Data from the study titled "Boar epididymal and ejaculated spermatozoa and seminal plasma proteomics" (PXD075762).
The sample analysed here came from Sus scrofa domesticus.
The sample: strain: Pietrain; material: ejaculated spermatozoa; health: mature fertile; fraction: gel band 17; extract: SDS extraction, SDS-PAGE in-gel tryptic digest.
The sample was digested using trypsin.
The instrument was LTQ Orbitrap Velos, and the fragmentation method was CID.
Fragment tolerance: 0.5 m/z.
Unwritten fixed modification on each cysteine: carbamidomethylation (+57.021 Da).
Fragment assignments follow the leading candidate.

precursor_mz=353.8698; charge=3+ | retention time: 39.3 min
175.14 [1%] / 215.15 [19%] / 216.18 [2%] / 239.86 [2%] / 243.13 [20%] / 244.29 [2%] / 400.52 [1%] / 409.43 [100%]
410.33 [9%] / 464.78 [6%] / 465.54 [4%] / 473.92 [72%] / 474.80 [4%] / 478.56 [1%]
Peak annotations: y1 (175.14), a2 (215.15), y3++ (239.86), b2 (243.13), y6++ (409.43), y7-H2O++ (464.78), y7++ (473.92)
Ranked matches:
- IELPERFR, probability 95%
Modified residues: none; Chemical formula: C48H78N14O13; Monoisotopic mass: 1058.5873 Da; Error: +0.3 ppm; Cleavages seen: 4 of 7; Measured neutral mass: 1058.588 Da; Residues whose order the peaks leave open: L3-E5, R6-F7